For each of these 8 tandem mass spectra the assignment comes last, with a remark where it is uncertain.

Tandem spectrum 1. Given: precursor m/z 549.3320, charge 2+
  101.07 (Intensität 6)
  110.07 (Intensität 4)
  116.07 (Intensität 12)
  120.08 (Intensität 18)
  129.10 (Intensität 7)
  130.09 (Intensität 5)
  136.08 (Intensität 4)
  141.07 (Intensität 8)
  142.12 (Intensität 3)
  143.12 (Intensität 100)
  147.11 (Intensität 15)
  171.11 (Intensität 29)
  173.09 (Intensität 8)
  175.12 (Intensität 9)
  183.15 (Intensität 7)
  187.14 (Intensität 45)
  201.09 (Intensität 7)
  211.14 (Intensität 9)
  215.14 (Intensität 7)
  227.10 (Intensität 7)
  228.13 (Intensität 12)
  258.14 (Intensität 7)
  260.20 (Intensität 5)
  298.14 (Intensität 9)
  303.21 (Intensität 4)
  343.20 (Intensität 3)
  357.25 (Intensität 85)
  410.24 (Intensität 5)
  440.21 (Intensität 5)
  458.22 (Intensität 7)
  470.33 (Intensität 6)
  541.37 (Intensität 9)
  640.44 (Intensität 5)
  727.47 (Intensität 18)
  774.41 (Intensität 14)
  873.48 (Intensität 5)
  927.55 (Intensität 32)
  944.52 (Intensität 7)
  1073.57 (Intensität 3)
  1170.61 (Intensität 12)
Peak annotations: 147.11 -> y1 +K | 260.20 -> y2 +L | 357.25 -> y3 +P | 470.33 -> y4 +I | 541.37 -> y5 +A | 640.44 -> y6 +V | 727.47 -> y7 +S | 927.55 -> y9 +GE[Methyl] | 171.11 -> b2 +AV | 228.13 -> b3 +G | 458.22 -> b5 +E[Methyl]S | 129.10 -> y1-H2O | 130.09 -> y1-NH3 | 440.21 -> b5-H2O | 143.12 -> a2 | 173.09 -> internal GE[Methyl]-CO | 183.15 -> internal IP-CO | 201.09 -> internal GE[Methyl] | 211.14 -> internal IP | 258.14 -> internal SVA
First choice: AVGE[Methyl]SVAIPLK
How sure: 90%
Other possibilities: none in contention
Error: +0.2 ppm; Explained intensity: 67%; Protein's organism: Bacillus subtilis; Observed mass: 1096.649 Da

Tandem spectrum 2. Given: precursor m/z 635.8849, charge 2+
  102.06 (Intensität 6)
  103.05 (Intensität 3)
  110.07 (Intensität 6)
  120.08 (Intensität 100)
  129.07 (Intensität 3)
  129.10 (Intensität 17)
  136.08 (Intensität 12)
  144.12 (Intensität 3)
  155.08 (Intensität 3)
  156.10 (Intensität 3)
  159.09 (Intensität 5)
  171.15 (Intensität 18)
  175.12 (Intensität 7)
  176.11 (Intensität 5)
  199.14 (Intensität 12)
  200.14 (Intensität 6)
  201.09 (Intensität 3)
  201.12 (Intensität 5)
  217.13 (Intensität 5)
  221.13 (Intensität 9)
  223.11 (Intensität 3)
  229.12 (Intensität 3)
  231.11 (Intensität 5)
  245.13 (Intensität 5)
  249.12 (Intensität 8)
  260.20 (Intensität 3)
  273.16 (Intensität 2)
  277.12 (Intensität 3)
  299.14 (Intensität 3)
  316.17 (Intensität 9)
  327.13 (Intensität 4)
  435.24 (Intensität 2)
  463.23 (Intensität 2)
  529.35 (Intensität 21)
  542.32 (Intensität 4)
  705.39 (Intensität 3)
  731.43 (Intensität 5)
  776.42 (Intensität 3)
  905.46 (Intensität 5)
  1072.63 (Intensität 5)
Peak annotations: 260.20 -> y2 +LK | 731.43 -> y7 | 1072.63 -> y10 +LDI | 199.14 -> b2 +VV | 129.10 -> y1-H2O | 171.15 -> a2
First choice: VVLDISGE[Methyl]ALLK
How sure: 35%
Other possibilities: none in contention
Observed mass: 1269.755 Da

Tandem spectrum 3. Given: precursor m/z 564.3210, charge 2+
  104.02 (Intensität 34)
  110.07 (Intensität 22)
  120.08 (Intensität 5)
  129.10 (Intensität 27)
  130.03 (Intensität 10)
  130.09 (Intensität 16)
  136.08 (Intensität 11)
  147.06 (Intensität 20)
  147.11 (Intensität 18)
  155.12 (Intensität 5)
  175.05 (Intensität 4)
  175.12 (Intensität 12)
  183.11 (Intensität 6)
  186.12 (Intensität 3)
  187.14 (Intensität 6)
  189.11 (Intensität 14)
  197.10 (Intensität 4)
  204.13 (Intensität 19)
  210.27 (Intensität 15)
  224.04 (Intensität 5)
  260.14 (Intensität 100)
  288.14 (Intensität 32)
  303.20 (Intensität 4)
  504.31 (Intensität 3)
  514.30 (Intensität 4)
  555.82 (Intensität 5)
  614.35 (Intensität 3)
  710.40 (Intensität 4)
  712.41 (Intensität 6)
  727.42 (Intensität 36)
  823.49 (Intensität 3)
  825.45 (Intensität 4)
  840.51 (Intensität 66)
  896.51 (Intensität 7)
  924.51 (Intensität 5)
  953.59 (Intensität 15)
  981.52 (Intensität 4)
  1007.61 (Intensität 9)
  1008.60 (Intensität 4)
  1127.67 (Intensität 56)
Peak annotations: 147.11 -> y1 +K | 204.13 -> y2 +G | 303.20 -> y3 +V | 514.30 -> y5 +PN | 727.42 -> y7 +GR | 840.51 -> y8 +I | 953.59 -> y9 +L | 288.14 -> b2 +C[+71.0371]L | 614.35 -> b5 +IGR | 825.45 -> b7 +PN | 924.51 -> b8 +V | 129.10 -> y1-H2O | 130.09 -> y1-NH3 | 186.12 -> y2-H2O | 710.40 -> y7-NH3 | 823.49 -> y8-NH3 | 147.06 -> a1 | 260.14 -> a2 | 896.51 -> a8
First choice: C[+71.0371]LIGRPNVGK
How sure: 90%
Other possibilities: none in contention
Protein's organism: Bacillus subtilis; Observed mass: 1126.627 Da

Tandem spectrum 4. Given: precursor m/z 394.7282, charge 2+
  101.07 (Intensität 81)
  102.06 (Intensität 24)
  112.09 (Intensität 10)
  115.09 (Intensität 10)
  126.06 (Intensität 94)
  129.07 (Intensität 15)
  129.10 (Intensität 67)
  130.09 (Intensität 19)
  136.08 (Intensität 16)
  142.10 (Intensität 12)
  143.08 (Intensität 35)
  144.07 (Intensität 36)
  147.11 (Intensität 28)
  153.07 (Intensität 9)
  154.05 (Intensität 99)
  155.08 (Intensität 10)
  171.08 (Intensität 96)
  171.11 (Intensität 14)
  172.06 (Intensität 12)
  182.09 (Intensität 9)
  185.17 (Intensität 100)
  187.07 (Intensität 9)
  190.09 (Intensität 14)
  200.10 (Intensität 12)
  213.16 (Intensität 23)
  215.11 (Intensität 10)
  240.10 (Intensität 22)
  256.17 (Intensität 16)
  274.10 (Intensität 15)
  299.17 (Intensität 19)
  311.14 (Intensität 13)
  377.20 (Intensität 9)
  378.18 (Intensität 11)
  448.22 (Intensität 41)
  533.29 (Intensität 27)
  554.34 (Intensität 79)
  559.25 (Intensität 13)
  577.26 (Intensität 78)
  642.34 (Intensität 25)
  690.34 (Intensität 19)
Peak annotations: no ion series assigned
First choice: unassigned
Observed mass: 787.442 Da

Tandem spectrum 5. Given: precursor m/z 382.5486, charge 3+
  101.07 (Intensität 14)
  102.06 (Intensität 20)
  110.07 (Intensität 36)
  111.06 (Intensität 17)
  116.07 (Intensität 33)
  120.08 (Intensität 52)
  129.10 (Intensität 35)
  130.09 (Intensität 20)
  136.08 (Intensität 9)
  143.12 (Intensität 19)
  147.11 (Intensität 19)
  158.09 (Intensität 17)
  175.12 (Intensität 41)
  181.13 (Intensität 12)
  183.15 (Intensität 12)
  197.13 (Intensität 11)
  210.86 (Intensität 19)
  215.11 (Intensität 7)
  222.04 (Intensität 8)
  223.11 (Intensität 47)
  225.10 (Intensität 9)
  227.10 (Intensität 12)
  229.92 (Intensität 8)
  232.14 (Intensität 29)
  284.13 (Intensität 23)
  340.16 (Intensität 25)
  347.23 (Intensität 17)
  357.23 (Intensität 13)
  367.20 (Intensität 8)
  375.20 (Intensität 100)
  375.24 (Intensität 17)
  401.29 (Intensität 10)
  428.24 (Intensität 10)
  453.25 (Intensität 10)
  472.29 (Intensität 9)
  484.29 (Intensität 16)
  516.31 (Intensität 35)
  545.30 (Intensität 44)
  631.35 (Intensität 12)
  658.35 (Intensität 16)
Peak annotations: 175.12 -> y1 +R | 232.14 -> y2 +G | 375.20 -> y3 +E[Methyl] | 545.30 -> y5 +GI | 375.24 -> b3 +KFV | 472.29 -> b4 +P | 658.35 -> b6 +EG | 158.09 -> y1-NH3 | 215.11 -> y2-NH3 | 357.23 -> b3-H2O | 284.13 -> internal PEG | 102.06 -> imm. E | 120.08 -> imm. F
First choice: KFVPEGIE[Methyl]GR
How sure: 90%
Other possibilities: none in contention
Error: -0.1 ppm; Explained intensity: 45%; Protein's organism: Bacillus subtilis; Observed mass: 1144.624 Da

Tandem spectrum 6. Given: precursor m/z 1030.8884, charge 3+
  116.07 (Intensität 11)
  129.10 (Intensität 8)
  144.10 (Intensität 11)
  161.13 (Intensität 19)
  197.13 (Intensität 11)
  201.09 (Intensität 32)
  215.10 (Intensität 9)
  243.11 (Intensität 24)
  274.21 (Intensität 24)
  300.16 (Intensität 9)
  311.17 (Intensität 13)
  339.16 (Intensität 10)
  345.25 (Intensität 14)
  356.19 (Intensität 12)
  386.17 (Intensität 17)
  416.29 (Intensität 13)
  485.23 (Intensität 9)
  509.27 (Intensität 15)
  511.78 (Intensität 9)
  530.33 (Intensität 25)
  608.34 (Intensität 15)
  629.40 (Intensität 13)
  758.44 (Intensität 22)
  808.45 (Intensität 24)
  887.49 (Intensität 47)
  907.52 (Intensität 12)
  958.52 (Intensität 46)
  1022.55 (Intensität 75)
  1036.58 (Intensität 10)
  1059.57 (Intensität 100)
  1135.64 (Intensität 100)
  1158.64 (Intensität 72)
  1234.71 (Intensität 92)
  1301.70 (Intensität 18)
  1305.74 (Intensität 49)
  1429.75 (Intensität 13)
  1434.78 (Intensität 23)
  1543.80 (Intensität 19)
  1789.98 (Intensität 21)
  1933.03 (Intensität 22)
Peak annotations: no ion series assigned
First choice: no reliable match
Observed mass: 3089.643 Da

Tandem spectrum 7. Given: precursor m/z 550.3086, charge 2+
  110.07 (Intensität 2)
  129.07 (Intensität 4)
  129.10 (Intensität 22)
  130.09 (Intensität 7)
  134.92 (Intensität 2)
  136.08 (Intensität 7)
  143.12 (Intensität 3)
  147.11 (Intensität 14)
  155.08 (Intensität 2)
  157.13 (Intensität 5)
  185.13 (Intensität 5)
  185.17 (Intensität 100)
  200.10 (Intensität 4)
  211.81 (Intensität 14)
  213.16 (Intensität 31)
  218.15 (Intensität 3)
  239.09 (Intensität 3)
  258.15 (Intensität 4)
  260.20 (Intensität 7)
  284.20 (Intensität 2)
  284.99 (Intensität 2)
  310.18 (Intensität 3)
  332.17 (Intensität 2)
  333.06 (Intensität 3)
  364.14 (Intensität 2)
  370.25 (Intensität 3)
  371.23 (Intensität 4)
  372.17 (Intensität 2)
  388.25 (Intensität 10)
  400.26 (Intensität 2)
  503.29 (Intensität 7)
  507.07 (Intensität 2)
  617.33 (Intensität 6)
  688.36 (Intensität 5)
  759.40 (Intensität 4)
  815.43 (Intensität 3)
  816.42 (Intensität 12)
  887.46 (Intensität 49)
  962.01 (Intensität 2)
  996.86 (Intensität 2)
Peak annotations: 147.11 -> y1 +K | 260.20 -> y2 +L | 388.25 -> y3 +Q | 503.29 -> y4 +N[Deamidated] | 617.33 -> y5 +N | 688.36 -> y6 +A | 759.40 -> y7 +A | 816.42 -> y8 +G | 887.46 -> y9 +A | 213.16 -> b2 +VI | 284.20 -> b3 +A | 129.10 -> y1-H2O | 130.09 -> y1-NH3 | 370.25 -> y3-H2O | 371.23 -> y3-NH3 | 185.17 -> a2 | 129.07 -> internal AG | 157.13 -> internal IA-CO | 185.13 -> internal IA | 200.10 -> internal AGA
First choice: VIAGAANN[Deamidated]QLK
How sure: 98%
Other possibilities: none in contention
Error: -0.6 ppm; Explained intensity: 83%; Protein's organism: Bacillus subtilis; Observed mass: 1098.603 Da

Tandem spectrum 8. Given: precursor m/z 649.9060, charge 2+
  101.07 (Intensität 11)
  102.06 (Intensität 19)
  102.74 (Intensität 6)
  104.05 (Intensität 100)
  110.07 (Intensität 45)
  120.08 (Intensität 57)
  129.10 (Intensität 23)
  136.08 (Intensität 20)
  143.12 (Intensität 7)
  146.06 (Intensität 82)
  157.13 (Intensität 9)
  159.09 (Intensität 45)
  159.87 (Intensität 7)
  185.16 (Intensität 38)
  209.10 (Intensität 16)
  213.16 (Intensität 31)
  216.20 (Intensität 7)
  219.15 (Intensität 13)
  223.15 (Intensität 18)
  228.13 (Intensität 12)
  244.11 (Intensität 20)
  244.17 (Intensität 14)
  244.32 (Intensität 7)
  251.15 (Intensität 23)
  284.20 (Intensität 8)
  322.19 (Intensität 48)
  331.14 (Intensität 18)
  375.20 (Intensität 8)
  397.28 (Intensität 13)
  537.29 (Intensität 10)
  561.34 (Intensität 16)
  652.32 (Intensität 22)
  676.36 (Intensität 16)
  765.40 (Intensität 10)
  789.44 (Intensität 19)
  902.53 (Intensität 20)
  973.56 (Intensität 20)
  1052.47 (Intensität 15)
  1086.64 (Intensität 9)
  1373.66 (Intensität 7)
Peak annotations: 561.34 -> y5 | 676.36 -> y6 +D | 789.44 -> y7 +I | 902.53 -> y8 +L | 973.56 -> y9 +A | 1086.64 -> y10 +L | 213.16 -> b2 +VL | 397.28 -> b4 +LA | 185.16 -> a2
First choice: VLLALIDTGLTR[Methyl]
How sure: 75%
Other possibilities: VLLALID[Methyl]TGLTR 10%
These differ only in where the modification sits.
Protein's organism: Bacillus subtilis; Observed mass: 1297.797 Da

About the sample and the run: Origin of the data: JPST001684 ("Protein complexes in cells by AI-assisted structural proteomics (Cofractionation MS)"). Sampled organism(s): Bacillus subtilis subsp. subtilis str. 168. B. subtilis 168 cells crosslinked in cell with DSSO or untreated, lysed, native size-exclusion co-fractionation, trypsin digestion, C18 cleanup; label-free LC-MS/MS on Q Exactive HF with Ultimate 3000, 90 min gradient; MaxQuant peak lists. The peptides result from digestion with trypsin.